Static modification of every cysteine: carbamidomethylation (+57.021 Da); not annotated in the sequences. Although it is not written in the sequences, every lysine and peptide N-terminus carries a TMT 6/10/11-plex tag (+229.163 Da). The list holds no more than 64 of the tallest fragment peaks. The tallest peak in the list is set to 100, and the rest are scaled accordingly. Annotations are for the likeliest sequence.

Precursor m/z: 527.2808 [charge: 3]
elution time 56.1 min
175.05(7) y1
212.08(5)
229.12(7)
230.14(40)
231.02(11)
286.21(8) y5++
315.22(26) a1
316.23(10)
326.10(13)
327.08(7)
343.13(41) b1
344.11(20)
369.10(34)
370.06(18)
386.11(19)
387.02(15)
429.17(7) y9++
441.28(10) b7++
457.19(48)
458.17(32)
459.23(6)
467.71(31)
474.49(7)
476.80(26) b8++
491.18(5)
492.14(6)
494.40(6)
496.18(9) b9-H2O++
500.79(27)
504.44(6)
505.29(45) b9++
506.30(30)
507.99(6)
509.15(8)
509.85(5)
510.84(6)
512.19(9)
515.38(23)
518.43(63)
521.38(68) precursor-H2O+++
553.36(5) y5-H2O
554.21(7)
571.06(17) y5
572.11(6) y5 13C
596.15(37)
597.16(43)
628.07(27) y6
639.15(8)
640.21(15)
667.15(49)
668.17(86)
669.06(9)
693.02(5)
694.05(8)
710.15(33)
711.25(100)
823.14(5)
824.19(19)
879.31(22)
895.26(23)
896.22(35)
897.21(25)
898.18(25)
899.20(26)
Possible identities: {"IAPPDGTAGPPDSR": "fairly confident"}
Theoretical neutral mass: 1578.8205 Da
Precursor error: +0.1 ppm
Intensity explained: 22%
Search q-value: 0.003
Species: Mus musculus
Precursor neutral mass: 1578.821 Da

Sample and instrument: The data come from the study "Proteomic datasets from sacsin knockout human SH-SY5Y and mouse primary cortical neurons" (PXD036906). Species of origin: Mus musculus. Cleaved with trypsin. The fragmentation method was CID. Fragments were measured at unit resolution, so match them within 0.5 m/z.